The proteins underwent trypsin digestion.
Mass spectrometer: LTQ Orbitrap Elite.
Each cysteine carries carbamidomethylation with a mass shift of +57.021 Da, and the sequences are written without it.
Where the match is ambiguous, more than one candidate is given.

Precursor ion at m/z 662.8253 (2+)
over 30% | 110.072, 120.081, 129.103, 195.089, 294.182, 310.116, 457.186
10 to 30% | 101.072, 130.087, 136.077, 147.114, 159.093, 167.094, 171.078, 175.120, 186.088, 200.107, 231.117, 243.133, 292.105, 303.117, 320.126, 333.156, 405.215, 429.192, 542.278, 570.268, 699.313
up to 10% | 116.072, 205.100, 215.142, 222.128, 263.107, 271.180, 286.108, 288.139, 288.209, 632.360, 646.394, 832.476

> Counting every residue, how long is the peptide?
The peptide is 11 residues long.

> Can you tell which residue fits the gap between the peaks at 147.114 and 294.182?
The distance between the peaks is 147.068, which fits the residue mass of phenylalanine (F), 147.068.

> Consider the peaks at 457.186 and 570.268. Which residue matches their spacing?
The residue matching the gap of 113.082 is leucine or isoleucine (L/I), residue mass 113.084.

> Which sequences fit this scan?
1. HGDFIEFGQFK - very high

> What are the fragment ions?
147.114 y1; 294.182 y2; 195.089 b2; 310.116 b3; 457.186 b4; 570.268 b5; 699.313 b6; 129.103 y1-H2O; 130.087 y1-NH3; 405.215 y3-NH3; 292.105 b3-H2O; 167.094 a2; 429.192 a4; 542.278 a5; 186.088 internal-GQ; 205.100 internal-FG; 243.133 internal-IE; 320.126 internal-GDF; 333.156 internal-FGQ; 101.072 imm Q; 110.072 imm H; 120.081 imm F

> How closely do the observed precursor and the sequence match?
+8.5 ppm, based on a calculated m/z of 662.8197.